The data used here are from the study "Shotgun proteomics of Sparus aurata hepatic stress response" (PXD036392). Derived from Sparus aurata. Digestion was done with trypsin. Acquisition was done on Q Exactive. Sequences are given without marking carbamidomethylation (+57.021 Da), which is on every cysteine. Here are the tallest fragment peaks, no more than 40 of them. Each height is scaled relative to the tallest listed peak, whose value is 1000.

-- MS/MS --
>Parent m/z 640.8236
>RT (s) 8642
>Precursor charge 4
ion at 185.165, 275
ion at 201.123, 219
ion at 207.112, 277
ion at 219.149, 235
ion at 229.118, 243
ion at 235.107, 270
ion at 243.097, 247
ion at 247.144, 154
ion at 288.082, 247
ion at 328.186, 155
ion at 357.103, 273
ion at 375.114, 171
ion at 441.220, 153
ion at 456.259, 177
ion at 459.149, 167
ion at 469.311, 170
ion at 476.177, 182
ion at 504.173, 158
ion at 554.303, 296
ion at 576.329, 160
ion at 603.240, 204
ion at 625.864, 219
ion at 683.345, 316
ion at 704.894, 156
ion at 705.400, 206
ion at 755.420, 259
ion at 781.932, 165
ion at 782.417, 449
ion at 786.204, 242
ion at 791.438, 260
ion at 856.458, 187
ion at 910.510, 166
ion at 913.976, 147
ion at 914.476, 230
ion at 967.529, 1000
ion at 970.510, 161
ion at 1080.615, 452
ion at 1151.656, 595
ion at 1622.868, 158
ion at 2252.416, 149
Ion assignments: 441.220 [y3], 554.303 [y4], 683.345 [y5], 782.417 [y6], 910.510 [y7], 967.529 [y8], 1080.615 [y9], 1151.656 [y10], 576.329 [y10^2], 625.864 [y11^2], 704.894 [y13^2], 755.420 [y14^2], 856.458 [y16^2], 913.976 [y17^2], 970.510 [y18^2], 288.082 [b3], 375.114 [b4], 781.932 [y15-H2O^2], 357.103 [b4-H2O], 504.173 [b5-H2O], 603.240 [b6-H2O], 201.123 [LD-CO internal], 207.112 [SF-CO internal], 219.149 [FV-CO internal], 229.118 [LD internal], 235.107 [SF internal], 247.144 [FV internal], 328.186 [VLD internal], 705.400 [y13^2 M+1], 914.476 [y17^2 M+1]
Best match: DGDSFVLDMATSAVALGKVELHER, firm
Modifications: none
Formula: C110H178N30O38S
Monoisotopic mass: 2559.2639 Da
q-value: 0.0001
Protein match: Uncharacterized oxidoreductase YjmC-like (LOC115587339, A0A671UD72)
Location: 170-193
Organism: Sparus aurata
Residues the ladder does not order: D1-D3, F5-V6, M9-A10, S12-A13, H22-R24